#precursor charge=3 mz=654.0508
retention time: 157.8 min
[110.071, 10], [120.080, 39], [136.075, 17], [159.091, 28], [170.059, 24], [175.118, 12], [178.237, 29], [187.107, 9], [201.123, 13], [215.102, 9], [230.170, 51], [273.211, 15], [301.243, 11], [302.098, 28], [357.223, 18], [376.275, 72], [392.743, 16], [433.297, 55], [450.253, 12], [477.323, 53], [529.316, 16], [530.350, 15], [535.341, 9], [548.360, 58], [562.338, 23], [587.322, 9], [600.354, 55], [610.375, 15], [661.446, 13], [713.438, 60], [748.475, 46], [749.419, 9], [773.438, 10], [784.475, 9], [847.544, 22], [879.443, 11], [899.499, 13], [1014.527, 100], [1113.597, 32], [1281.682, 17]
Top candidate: [+229.1629]-GLEAIAN[+0.9840]DVVSLATK[+229.1629]
Certainty: very strong
Modifications: a TMT 6/10/11-plex tag on the N-terminus, deamidation on N7 and a TMT 6/10/11-plex tag on K15
Formula: C81[13C]8H152N18[15N]2O28
Calculated mass: 1959.1294 Da
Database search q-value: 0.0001
Protein: Acetyltransferase component of pyruvate dehydrogenase complex (DLAT, A0ABI7ZC99)
Neutral mass: 1959.131 Da
Matched peaks:
[110.071, 10] (unknown), [120.080, 39] (unknown), [136.075, 17] (unknown), [159.091, 28] (unknown), [170.059, 24] (unknown), [175.118, 12] (unknown), [178.237, 29] (unknown), [187.107, 9] (internal VS), [201.123, 13] (internal SL), [215.102, 9] (internal DV), [230.170, 51] (whole tag), [273.211, 15] (unknown), [301.243, 11] (unknown), [302.098, 28] (internal AN[+0.9840]D), [357.223, 18] (unknown), [376.275, 72] (y1), [392.743, 16] (unknown), [433.297, 55] (unknown), [450.253, 12] (unknown), [477.323, 53] (y2), [529.316, 16] (b3), [530.350, 15] (y3-H2O), [535.341, 9] (unknown), [548.360, 58] (y3), [562.338, 23] (unknown), [587.322, 9] (unknown), [600.354, 55] (b4), [610.375, 15] (unknown), [661.446, 13] (y4), [713.438, 60] (b5), [748.475, 46] (y5), [749.419, 9] (unknown), [773.438, 10] (unknown), [784.475, 9] (b6), [847.544, 22] (y6), [879.443, 11] (unknown), [899.499, 13] (b7), [1014.527, 100] (b8), [1113.597, 32] (b9), [1281.682, 17] (b11-H2O)

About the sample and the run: The biological material was derived from Felis catus. Sample details: material: kidney cortex. Proteolysis was carried out with trypsin. For these measurements the instrument was Orbitrap Fusion Lumos.